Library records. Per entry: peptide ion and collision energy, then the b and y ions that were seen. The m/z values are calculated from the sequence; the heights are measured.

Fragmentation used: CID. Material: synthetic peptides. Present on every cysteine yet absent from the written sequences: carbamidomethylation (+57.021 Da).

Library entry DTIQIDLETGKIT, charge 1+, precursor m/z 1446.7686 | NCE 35
(418.266,1%) = y4
(458.225,1%) = b4
(519.314,2%) = y5
(571.309,3%) = b5
(648.356,2%) = y6
(686.336,3%) = b6
(761.440,8%) = y7
(799.420,6%) = b7
(876.467,4%) = y8
(928.462,11%) = b8
(989.551,2%) = y9
(1029.510,11%) = b9
(1086.531,6%) = b10
(1117.610,2%) = y10
(1214.626,8%) = b11
(1230.694,2%) = y11
(1327.710,100%) = b12
(1331.742,9%) = y12

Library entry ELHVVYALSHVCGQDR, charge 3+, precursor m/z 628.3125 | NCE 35
(175.119,1%) = y1
(238.117,1%) = y4^2+
(240.134,1%) = b4^2+
(243.134,1%) = b2
(290.146,1%) = y2
(318.132,1%) = y5^2+
(367.666,1%) = y6^2+
(371.200,1%) = b6^2+
(380.193,9%) = b3
(418.204,1%) = y3
(436.196,9%) = y7^2+
(463.261,1%) = b8^2+
(475.226,6%) = y4
(479.261,12%) = b4
(479.712,12%) = y8^2+
(536.254,6%) = y9^2+
(571.772,13%) = y10^2+
(575.306,6%) = b10^2+
(578.330,4%) = b5
(635.257,20%) = y5
(653.304,51%) = y11^2+
(702.838,100%) = y12^2+
(704.856,3%) = b12^2+
(734.325,17%) = y6
(741.393,1%) = b6
(752.372,65%) = y13^2+
(797.396,1%) = b14^2+
(812.430,2%) = b7
(820.902,14%) = y14^2+
(854.909,4%) = b15^2+
(871.384,4%) = y7
(877.444,1%) = y15^2+
(925.514,2%) = b8
(958.416,4%) = y8
(1012.546,2%) = b9
(1071.500,1%) = y9
(1142.537,1%) = y10
(1149.605,1%) = b10
(1248.674,1%) = b11
(1305.600,1%) = y11
(1404.669,1%) = y12
(1465.726,1%) = b13

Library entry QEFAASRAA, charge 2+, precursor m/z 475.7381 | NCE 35
(161.092,6%) = y2
(238.135,1%) = y5^2+
(258.108,14%) = b2
(273.653,2%) = y6^2+
(317.193,22%) = y3
(347.188,30%) = y7^2+
(395.696,22%) = b7^2+
(404.225,100%) = y4
(405.177,22%) = b3
(411.709,3%) = y8^2+
(431.214,97%) = b8^2+
(546.299,28%) = y6
(547.251,8%) = b5
(634.283,3%) = b6
(693.368,29%) = y7
(790.384,8%) = b7
(822.410,2%) = y8
(861.421,5%) = b8

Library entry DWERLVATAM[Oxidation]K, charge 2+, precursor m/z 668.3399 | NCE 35
(269.139,1%) = y5^2+
(294.148,1%) = y2
(302.114,1%) = b2
(350.674,1%) = b5^2+
(365.185,1%) = y3
(375.215,1%) = y7^2+
(431.156,1%) = b3
(435.727,1%) = b7^2+
(453.266,1%) = y8^2+
(466.233,2%) = y4
(486.251,1%) = b8^2+
(517.787,1%) = y9^2+
(537.270,3%) = y5
(587.257,1%) = b4
(595.287,1%) = b10^2+
(610.826,20%) = y10^2+
(636.339,100%) = y6
(700.341,1%) = b5
(749.423,1%) = y7
(799.410,6%) = b6
(870.447,4%) = b7
(905.524,1%) = y8
(971.495,2%) = b8
(1034.566,1%) = y9
(1042.532,5%) = b9
(1189.567,3%) = b10